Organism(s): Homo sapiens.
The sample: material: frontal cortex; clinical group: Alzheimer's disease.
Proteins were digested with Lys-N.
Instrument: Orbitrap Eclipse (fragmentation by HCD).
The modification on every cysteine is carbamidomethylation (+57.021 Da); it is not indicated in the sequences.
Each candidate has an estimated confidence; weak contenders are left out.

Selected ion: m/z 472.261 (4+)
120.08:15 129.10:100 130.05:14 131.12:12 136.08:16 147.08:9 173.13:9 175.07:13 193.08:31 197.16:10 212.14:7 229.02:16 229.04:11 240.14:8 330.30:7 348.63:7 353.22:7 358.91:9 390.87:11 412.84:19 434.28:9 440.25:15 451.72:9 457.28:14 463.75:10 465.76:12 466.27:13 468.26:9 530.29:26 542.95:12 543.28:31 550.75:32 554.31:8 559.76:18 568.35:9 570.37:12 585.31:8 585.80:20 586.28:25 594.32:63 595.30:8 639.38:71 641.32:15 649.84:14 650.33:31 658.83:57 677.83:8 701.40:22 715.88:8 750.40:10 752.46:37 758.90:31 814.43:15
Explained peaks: [(130.05, "y1-H2O+"), (353.22, "b3-NH3+"), (440.25, "b4-NH3+"), (457.28, "b4+"), (465.76, "y7++"), (530.29, "y8++"), (570.37, "b5+"), (585.31, "y9-H2O++"), (585.80, "y9-NH3++"), (594.32, "y9++"), (649.84, "y10-H2O++"), (650.33, "y10-NH3++"), (658.83, "y10++"), (758.90, "y12++")]
Possible identities:
1. KLQSLEQEKGRWRVE 90%
Modified residues: none | Intensity explained: 32% | Backbone bonds with an ion: 6 of 14 | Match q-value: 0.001 | Neutral mass: 1885.015 Da | Order not shown by the fragments: K1-Q3, K9-E15